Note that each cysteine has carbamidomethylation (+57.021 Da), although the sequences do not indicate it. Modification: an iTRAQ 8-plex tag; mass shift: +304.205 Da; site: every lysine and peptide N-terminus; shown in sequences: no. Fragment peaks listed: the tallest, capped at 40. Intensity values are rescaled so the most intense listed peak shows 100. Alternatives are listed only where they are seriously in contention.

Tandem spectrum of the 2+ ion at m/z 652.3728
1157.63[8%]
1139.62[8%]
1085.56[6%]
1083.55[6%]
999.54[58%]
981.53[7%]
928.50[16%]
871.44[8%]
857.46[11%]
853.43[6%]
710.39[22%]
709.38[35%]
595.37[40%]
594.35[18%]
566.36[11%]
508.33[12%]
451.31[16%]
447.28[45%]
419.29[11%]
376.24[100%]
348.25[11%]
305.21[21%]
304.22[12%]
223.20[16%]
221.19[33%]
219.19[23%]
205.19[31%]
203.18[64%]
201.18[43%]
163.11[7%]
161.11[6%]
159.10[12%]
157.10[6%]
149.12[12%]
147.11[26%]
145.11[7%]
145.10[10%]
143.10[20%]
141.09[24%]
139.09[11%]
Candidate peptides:
#1 AAFN[Deamidated]SGK - 0.99
Mods: deamidation on N4 | Cleavages seen: 6 of 6 | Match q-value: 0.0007
Peak assignments:
1157.63[8%] = unassigned
1139.62[8%] = unassigned
1085.56[6%] = unassigned
1083.55[6%] = unassigned
999.54[58%] = unassigned
981.53[7%] = unassigned
928.50[16%] = y6
871.44[8%] = unassigned
857.46[11%] = y5
853.43[6%] = b6
710.39[22%] = y4
709.38[35%] = b4
595.37[40%] = y3
594.35[18%] = b3
566.36[11%] = a3
508.33[12%] = y2
451.31[16%] = y1
447.28[45%] = b2
419.29[11%] = a2
376.24[100%] = b1
348.25[11%] = a1
305.21[21%] = intact tag
304.22[12%] = unassigned
223.20[16%] = unassigned
221.19[33%] = unassigned
219.19[23%] = unassigned
205.19[31%] = unassigned
203.18[64%] = unassigned
201.18[43%] = unassigned
163.11[7%] = unassigned
161.11[6%] = unassigned
159.10[12%] = unassigned
157.10[6%] = unassigned
149.12[12%] = unassigned
147.11[26%] = unassigned
145.11[7%] = unassigned
145.10[10%] = unassigned
143.10[20%] = unassigned
141.09[24%] = unassigned
139.09[11%] = unassigned

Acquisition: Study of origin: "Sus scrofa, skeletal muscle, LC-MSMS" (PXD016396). The material is from Sus scrofa domesticus. The proteins underwent trypsin digestion. Instrument: Orbitrap Fusion, HCD.